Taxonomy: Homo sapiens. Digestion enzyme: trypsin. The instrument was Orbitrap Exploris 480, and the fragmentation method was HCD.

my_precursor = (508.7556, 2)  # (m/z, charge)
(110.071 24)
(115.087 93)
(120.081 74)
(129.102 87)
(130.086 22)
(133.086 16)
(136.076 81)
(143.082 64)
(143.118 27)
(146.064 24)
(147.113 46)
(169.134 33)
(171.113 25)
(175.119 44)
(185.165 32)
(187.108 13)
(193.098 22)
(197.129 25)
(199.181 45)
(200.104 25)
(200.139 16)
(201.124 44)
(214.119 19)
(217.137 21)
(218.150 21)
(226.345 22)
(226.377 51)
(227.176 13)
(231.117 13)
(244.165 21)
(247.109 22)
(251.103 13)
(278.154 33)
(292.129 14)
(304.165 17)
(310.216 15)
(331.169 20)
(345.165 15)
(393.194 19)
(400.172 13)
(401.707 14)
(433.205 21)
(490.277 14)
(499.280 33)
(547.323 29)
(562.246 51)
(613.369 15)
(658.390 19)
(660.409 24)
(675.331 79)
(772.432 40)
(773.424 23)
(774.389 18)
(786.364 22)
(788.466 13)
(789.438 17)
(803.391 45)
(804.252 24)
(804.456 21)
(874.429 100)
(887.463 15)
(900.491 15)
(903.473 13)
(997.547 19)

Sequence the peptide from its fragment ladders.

For the precursor at m/z 508.7556 in charge state 2+, the neutral mass is 1015.497 Da.

For the y series, read from the C-terminus and start from water plus a proton (19.018):
y1 175.119: +156.101 = R
y2 304.165: +129.046 = E
y3 433.205: +129.040 = E
y4 562.246: +129.041 = E
y5 675.331: +113.085 = L/I
y6 803.391: +128.060 = Q
y7 874.429: +71.038 = A
Interval from the last y ion to the full peptide (MH+): 142.07 = a gap consistent with A + A

Beginning at a proton (1.007), read the b ions from the N-terminus:
b ion 143.082: +142.075 = a gap consistent with A + A
b ion 214.119: +71.037 = A

Result: [142.075]AQLEEER, incomplete where a mass is shown. Read L as L or I.

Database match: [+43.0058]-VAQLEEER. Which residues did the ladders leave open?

The gap of 142.075 is [+43.0058]-V, calculated 142.074.
Peptide mass: 1015.493 Da (calculated).

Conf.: 0.90
Peak identities: 115.087 (a1); 143.082 (b1); 175.119 (y1); 214.119 (b2); 304.165 (y2); 393.194 (y6-18^2); 433.205 (y3); 562.246 (y4); 675.331 (y5); 786.364 (y6-17); 803.391 (y6); 874.429 (y7)